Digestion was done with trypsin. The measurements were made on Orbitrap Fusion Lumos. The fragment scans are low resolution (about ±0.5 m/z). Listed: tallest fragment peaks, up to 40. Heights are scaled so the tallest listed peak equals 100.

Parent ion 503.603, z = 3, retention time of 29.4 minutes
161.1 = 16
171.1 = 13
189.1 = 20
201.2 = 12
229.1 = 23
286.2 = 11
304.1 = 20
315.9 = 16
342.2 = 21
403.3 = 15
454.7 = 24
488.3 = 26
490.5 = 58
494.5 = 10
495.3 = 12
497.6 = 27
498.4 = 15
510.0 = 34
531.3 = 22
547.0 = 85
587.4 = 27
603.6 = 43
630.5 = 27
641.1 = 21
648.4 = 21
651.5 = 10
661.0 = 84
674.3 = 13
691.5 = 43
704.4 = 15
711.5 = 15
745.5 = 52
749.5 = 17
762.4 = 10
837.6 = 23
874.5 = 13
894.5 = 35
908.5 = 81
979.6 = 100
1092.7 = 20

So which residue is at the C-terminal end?
Lysine, written K.

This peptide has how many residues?
The peptide is 14 residues long.

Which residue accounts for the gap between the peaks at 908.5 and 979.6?
Gap of 71.1 observed, consistent with residue mass 71.0 for alanine (A).

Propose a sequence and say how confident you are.
STDLLAYDVKNAAK
Probability correct: 0.99
Not ruled out: none

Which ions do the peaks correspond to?
y9: 979.6
y10^2+: 547.0
y12^2+: 661.0
y8: 908.5
y9^2+: 490.5
y7: 745.5
y11^2+: 603.6
p-H2O^3+: 497.6
y6: 630.5
y8^2+: 454.7
y5: 531.3
b3: 304.1
b2: 189.1
y10: 1092.7
y6^2+: 315.9
a2: 161.1
y13^2+: 711.5
y4: 403.3
b2-H2O: 171.1
y2-NH3: 201.2
b3-H2O: 286.2

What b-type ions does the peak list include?
b2 and b3.

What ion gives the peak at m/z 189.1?
m/z 189.1 = b2; the first 2 residues (ST), charge 1+.

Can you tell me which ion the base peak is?
Peak m/z 979.6 -> y9: the last 9 residues (AYDVKNAAK), charge 1+.

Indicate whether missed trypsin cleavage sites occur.
The sequence shows 1: after K10.